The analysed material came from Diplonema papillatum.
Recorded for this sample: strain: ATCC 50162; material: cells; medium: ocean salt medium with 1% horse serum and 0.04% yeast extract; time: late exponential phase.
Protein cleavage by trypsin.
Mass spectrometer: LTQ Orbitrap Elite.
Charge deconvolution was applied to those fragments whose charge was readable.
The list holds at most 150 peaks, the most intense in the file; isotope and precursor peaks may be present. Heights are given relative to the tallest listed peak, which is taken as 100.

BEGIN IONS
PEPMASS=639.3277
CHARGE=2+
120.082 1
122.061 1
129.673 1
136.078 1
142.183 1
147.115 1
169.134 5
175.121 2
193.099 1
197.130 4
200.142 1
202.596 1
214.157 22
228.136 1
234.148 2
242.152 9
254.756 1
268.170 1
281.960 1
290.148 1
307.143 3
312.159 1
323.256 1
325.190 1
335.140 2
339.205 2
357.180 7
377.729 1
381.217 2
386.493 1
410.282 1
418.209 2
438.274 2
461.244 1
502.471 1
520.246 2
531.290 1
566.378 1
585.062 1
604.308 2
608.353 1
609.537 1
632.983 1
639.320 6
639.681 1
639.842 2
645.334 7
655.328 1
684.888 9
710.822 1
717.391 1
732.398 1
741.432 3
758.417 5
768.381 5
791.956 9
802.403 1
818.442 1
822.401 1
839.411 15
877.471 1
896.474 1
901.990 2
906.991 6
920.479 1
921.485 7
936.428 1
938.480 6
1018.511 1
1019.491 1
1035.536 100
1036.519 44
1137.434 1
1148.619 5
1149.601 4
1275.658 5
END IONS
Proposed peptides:
- (+57.02)-AIDYLNIQDR (moderate)
Identified fragments: {"175.121": "y1", "290.148": "y2", "418.209": "y3", "531.290": "y4", "645.334": "y5", "758.417": "y6", "921.485": "y7", "461.244": "y7++", "1036.519": "y8", "1149.601": "y9", "242.152": "b2", "357.180": "b3", "520.246": "b4", "1018.511": "y8-H2O", "1019.491": "y8-NH3", "214.157": "a2", "136.078": "immonium Y"}